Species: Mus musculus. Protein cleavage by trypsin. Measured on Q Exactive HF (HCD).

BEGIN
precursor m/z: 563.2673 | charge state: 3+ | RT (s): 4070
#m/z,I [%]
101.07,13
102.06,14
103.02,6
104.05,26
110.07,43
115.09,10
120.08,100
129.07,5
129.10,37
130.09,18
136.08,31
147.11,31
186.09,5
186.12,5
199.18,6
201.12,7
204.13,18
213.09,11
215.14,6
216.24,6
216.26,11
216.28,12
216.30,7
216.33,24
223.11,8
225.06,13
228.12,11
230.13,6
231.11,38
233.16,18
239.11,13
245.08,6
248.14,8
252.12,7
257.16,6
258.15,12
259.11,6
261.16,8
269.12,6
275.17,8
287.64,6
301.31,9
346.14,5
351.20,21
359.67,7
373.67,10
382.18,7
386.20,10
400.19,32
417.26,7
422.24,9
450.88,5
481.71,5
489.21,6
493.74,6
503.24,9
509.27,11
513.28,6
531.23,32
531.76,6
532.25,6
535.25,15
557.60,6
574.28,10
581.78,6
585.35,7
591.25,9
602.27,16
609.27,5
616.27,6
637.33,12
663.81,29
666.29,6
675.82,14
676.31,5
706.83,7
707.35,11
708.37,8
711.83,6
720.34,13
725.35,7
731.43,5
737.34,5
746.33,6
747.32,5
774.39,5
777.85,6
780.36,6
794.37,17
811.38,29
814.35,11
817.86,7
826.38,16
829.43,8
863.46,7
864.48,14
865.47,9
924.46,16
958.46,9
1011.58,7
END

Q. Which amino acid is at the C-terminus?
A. Lysine, written K.

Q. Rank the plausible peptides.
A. QFSYTHICAGASAFGK, probability 99%

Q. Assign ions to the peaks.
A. 101.07 a(1), 110.07 imm H, 120.08 imm F, 129.10 y(1)-H2O, 130.09 y(1)-NH3, 136.08 imm Y, 147.11 y(1), 186.12 y(2)-H2O, 204.13 y(2), 248.14 a(2), 259.11 b(2)-NH3, 346.14 b(3)-NH3, 351.20 y(3), 373.67 b(6)-H2O^2, 422.24 y(4), 481.71 b(8)-H2O^2, 489.21 internal SYTH, 509.27 y(5), 557.60 precursor-NH3^3, 581.78 y(12)^2, 609.27 b(5)-H2O, 637.33 y(7), 706.83 y(14)^2, 708.37 y(8), 746.33 b(6)-H2O, 747.32 b(6)-NH3, 780.36 y(15)^2, 811.38 y(9), 924.46 y(10)
Likely interfering peptide: ERNMAPDLRQDFNMMEQK (4+, m/z 564.01): 275.17 y(2), 400.19 b(3), 531.23 b(4), 535.25 y(4), 602.27 b(5), 666.29 y(5), 814.35 b(7)